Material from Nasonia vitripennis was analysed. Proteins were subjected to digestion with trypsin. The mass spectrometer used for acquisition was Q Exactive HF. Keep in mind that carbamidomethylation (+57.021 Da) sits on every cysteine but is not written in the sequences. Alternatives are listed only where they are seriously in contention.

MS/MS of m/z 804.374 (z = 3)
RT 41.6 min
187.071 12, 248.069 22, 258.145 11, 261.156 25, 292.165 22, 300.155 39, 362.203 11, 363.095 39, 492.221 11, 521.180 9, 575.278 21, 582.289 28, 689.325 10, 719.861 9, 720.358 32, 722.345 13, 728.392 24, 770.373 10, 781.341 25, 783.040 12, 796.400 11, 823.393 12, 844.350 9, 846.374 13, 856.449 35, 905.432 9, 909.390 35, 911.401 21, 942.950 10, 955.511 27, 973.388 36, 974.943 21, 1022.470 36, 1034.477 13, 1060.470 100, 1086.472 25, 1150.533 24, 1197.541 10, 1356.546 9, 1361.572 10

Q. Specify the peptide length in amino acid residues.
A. Residues: 20.

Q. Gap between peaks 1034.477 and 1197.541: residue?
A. With a residue mass of 163.063, tyrosine (Y) matches the gap of 163.064.

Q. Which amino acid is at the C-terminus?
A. Lysine, K.

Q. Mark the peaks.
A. 261.156 [y2], 362.203 [y3], 582.289 [y5], 844.350 [y7], 973.388 [y8], 1086.472 [y9], 689.325 [y11 2+], 846.374 [y14 2+], 974.943 [y16 2+], 187.071 [b2], 300.155 [b3], 720.358 [b6], 905.432 [b8], 1034.477 [b9], 1197.541 [b10], 719.861 [b12 2+], 909.390 [y8-CH4SO], 942.950 [y16-CH4SO 2+], 783.040 [p-CH4SO 3+]

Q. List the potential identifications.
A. ADLYKEGQEYKIEM[+15.9949]DGYTNK (99%)

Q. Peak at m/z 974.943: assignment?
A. mz=974.943; ion=y16 2+; description=the last 16 residues (KEGQEYKIEMDGYTNK), charge 2+